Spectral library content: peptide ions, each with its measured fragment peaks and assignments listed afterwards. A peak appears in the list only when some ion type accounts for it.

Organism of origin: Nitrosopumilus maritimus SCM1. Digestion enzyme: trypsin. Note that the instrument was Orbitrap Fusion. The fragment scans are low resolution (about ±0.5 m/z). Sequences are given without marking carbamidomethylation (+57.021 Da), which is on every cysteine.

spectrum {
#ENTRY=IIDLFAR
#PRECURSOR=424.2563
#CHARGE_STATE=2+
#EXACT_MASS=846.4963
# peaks
120.1,9.9% Imm-F;
158.1,2.1% y(1)-NH3;
175.2,12.3% y(1);
199.2,51.3% a(2);
227.2,6.9% b(2);
229.2,11.5% y(2)-NH3;
246.2,2.9% y(2);
342.2,5.6% b(3);
376.3,10.2% y(3)-NH3;
377.2,2.6% y(3)-NH3 iso1;
393.2,8.6% y(3);
394.2,1.9% y(3) iso1;
506.4,33.8% y(4);
507.4,8.4% y(4) iso1;
603.3,1.5% y(5)-H2O;
604.4,2.9% y(5)-NH3;
621.4,100.0% y(5);
622.4,32.1% y(5) iso1;
734.5,26.0% y(6);
735.5,11.0% y(6) iso1
}
Estimated probability: 99%

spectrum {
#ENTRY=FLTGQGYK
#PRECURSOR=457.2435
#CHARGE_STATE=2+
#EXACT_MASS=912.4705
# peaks
129.2,25.2% y(1)-H2O;
136.1,9.1% Imm-Y;
147.1,20.6% y(1);
233.2,65.9% a(2);
244.2,7.6% b(2)-NH3;
261.2,19.2% b(2);
310.2,9.8% y(2);
349.2,10.0% y(3)-H2O;
367.2,17.2% y(3);
401.3,16.6% b(4)-H2O;
448.3,10.5% parent-H2O^2+;
552.3,19.5% y(5);
635.4,7.4% y(6)-H2O;
653.3,100.0% y(6);
654.4,38.3% y(6) iso1;
766.4,15.9% y(7)
}
Estimated probability: 99%

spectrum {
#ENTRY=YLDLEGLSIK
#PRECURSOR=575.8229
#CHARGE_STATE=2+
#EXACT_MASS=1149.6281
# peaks
129.1,8.1% y(1)-H2O;
147.1,13.2% y(1);
249.2,79.8% a(2);
277.2,18.3% b(2);
347.3,12.9% y(3);
392.2,16.0% b(3);
517.4,19.1% y(5);
646.4,14.9% y(6);
647.4,8.0% y(6) iso1;
759.6,19.9% y(7);
760.5,8.4% y(7) iso1;
856.5,4.8% y(8)-H2O;
874.6,100.0% y(8);
875.6,50.9% y(8) iso1;
987.6,18.7% y(9);
988.6,11.6% y(9) iso1
}
Estimated probability: 99%

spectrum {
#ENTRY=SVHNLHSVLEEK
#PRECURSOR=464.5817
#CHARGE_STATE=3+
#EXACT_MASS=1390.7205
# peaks
129.2,39.8% y(1)-H2O;
147.2,29.1% y(1);
159.2,100.0% a(2);
187.2,15.8% b(2);
258.2,31.0% y(2)-H2O;
276.3,27.0% y(2);
324.3,12.3% b(3);
344.8,19.1% b(6)^2+;
379.2,10.9% b(7)-H2O^2+;
387.3,13.3% y(3)-H2O;
388.3,15.9% b(7)^2+ or y(3)-NH3;
428.8,10.5% b(8)-H2O^2+;
437.8,10.9% b(8)^2+;
438.3,15.5% b(4);
518.4,21.3% y(4);
551.4,15.5% b(5);
603.3,30.6% y(10)^2+;
704.4,26.1% y(6);
705.4,9.4% y(6) iso1;
841.5,9.4% y(7)
}
Estimated probability: 99%